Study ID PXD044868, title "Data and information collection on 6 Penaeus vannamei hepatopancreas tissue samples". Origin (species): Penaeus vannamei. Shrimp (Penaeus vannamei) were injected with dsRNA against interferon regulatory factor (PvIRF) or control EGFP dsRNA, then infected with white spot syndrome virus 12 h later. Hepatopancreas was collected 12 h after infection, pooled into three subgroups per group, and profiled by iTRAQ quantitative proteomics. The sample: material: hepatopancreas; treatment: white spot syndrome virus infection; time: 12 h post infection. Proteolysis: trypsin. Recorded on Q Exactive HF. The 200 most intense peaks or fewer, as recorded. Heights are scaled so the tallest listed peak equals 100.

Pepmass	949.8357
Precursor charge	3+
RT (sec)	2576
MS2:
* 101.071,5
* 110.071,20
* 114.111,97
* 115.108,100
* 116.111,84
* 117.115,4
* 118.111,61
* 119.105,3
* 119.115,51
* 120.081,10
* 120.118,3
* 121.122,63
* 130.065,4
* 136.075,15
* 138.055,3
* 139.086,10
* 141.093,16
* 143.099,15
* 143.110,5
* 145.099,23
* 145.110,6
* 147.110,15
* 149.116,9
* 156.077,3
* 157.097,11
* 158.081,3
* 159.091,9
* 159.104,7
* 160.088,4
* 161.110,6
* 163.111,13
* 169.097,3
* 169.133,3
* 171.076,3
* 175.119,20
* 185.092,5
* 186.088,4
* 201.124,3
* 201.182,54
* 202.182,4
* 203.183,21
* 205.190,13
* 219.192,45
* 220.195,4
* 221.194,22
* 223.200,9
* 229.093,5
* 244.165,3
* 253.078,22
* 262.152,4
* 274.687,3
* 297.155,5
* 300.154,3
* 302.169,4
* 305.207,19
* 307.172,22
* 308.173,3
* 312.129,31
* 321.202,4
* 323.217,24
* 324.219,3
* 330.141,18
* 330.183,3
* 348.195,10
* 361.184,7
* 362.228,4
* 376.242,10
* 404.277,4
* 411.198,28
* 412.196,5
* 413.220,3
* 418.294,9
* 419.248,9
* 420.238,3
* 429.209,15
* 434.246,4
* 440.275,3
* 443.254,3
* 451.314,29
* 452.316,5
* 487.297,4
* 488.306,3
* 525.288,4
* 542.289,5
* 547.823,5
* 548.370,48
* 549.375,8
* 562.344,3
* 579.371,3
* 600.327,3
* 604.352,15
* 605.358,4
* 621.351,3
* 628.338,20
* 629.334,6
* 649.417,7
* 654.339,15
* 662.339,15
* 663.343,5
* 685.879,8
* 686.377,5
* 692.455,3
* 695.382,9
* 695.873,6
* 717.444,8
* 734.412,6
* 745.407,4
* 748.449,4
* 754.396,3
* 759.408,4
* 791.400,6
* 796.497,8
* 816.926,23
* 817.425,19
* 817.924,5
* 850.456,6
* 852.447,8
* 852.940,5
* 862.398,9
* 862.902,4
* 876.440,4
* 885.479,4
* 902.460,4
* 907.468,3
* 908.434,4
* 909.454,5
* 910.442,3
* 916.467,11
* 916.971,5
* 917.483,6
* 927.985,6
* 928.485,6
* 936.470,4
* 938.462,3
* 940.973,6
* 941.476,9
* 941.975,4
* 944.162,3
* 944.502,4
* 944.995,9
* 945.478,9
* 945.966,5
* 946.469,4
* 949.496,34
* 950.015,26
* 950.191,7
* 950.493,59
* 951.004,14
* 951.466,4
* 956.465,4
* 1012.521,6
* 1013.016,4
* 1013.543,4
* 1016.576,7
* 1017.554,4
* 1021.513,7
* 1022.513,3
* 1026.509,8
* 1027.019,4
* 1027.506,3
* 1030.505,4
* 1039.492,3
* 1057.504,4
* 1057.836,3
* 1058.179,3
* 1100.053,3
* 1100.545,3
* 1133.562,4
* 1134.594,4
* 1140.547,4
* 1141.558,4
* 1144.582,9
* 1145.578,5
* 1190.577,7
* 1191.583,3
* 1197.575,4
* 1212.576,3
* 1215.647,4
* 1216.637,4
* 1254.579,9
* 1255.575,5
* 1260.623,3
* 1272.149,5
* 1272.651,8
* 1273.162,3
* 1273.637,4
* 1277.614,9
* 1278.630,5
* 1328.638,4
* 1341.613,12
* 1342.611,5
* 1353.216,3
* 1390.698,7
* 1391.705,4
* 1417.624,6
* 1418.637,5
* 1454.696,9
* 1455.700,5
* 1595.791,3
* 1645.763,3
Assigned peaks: 451.314 y1 +K[iTRAQ8plex]; 548.370 y2 +P; 274.687 y2^2; 649.417 y3 +T; 796.497 y4 +F; 1016.576 y6 +GY; 1215.647 y8 +AQ; 419.248 b1 +[iTRAQ8plex]-N; 662.339 b3 +QD; 547.823 b4^2 +K[iTRAQ8plex]; 621.351 b5^2 +F; 685.879 b6^2 +E; 759.408 b7^2 +F; 816.926 b8^2 +N[Deamidated]; 852.447 b9^2 +A; 916.467 b10^2 +Q; 944.995 b11^2 +G; 1026.509 b12^2 +Y; 1100.053 b13^2 +F; 907.468 b10-H2O^2; 936.470 b11-NH3^2; 1141.558 b14-H2O^2; 1190.577 b15-NH3^2; 944.162 precursor-NH3^3; 101.071 Q immonium; 136.075 Y immonium; 114.111 reporter; 115.108 reporter; 116.111 reporter; 117.115 reporter; 118.111 reporter; 119.105 reporter; 119.115 reporter; 120.118 reporter; 121.122 reporter; 452.316 y1+i; 549.375 y2+i; 663.343 b3+i; 686.377 b6^2+i; 817.425 b8^2+i; 817.924 b8^2+2i; 916.971 b10^2+i; 944.502 precursor-NH3^3+i; 1027.019 b12^2+i
Interpretation: [iTRAQ8plex]-NQDK[iTRAQ8plex]FEFN[Deamidated]AQGYFTPK[iTRAQ8plex] [0.98]
Modifications: an iTRAQ 8-plex tag on the N-terminus, an iTRAQ 8-plex tag on K4, deamidation on N8 and an iTRAQ 8-plex tag on K16; Elemental formula: C110[13C]21H195N30[15N]3O37; Precursor mass error: -5.4 ppm; Explained intensity: 38%; Source protein: Beta-1,3-glucan binding protein (C7M84_011250, A0A423T1V1); Protein positions: 403-418; Precursor neutral mass: 2846.485 Da; Order not fixed by the main ion series: Q2-D3